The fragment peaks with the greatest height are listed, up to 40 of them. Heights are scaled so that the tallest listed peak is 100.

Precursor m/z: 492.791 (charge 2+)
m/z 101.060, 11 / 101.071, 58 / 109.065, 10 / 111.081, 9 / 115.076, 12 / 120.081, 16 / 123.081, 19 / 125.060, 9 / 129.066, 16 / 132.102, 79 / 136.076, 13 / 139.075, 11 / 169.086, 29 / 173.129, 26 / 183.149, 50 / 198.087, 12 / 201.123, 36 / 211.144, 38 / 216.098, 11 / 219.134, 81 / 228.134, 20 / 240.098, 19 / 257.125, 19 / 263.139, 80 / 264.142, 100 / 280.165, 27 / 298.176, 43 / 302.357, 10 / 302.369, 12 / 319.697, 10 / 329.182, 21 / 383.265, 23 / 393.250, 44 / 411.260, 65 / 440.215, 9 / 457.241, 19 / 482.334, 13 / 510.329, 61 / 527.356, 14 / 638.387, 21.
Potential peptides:
* ISPVIQEAK: 80%
Labelled peaks:
Q immonium 101.071
a2 173.129
b2 201.123
b3-H2O 280.165
b3 298.176
y3-H2O 329.182
y4-H2O 457.241
a5 482.334
b5 510.329
b6 638.387

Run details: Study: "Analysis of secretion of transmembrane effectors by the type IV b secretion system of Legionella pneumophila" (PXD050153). The origin of the sample is Legionella pneumophila. The proteins underwent trypsin digestion. Acquired on Q Exactive with HCD.